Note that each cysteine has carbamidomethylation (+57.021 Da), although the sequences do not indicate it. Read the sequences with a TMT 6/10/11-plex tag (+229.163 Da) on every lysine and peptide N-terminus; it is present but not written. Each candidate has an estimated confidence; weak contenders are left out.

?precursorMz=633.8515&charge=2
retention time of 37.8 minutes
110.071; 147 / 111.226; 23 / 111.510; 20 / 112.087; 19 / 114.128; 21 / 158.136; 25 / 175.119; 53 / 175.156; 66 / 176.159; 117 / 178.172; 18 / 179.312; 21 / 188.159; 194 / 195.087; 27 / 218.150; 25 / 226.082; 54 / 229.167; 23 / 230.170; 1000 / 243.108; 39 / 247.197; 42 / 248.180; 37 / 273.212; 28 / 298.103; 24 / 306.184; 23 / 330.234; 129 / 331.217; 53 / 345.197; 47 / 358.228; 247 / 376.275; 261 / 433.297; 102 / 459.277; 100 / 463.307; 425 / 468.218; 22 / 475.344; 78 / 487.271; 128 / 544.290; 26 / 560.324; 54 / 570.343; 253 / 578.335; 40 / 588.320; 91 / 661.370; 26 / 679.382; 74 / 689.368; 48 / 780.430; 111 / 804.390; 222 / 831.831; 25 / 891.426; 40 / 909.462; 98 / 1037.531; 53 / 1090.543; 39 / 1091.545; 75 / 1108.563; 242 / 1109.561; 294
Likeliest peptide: QETTDSK, confident, 99%
Mods: only the fixed ones | Molecular formula: C47[13C]8H93N11[15N]2O20 | Precursor mass error: +1.2 ppm | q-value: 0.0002 | Organism: Homo sapiens | Precursor neutral mass: 1265.688 Da
Identified fragments:
376.275 → y1+
463.307 → y2+
578.335 → y3+
679.382 → y4+
780.430 → y5+
358.228 → b1+
487.271 → b2+
588.320 → b3+
689.368 → b4+
804.390 → b5+
891.426 → b6+
661.370 → y4-H2O+
330.234 → a1+
459.277 → a2+
560.324 → a3+
230.170 → whole tag

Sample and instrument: organism=Homo sapiens. The sample: strain: KKU-100; material: biliary tract cancer cells; extract: whole proteome. Proteins were proteolysed with trypsin. Acquired on Q Exactive.